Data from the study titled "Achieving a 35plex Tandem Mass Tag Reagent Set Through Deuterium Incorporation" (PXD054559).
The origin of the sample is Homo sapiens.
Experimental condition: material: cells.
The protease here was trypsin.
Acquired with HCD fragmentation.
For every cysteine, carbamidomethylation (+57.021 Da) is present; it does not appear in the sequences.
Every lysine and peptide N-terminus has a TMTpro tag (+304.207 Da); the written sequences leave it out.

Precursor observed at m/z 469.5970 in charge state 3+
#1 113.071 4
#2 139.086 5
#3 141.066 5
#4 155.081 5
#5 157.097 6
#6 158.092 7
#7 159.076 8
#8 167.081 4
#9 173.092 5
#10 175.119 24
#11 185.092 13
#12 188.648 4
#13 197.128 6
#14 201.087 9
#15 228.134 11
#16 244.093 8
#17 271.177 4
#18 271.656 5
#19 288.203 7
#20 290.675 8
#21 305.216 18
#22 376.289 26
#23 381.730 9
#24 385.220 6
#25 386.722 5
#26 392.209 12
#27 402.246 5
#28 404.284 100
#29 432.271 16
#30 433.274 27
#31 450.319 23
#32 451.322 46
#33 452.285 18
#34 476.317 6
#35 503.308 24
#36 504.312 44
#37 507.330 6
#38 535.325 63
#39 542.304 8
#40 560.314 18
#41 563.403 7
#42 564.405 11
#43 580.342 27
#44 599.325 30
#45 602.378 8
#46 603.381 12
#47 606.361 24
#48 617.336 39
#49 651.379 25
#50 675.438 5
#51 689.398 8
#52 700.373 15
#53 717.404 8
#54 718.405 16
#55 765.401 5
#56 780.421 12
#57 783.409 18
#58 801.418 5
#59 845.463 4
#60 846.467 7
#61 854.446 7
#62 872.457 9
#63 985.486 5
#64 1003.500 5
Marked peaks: no ion series assigned
Peptide: unknown
Neutral mass: 1405.769 Da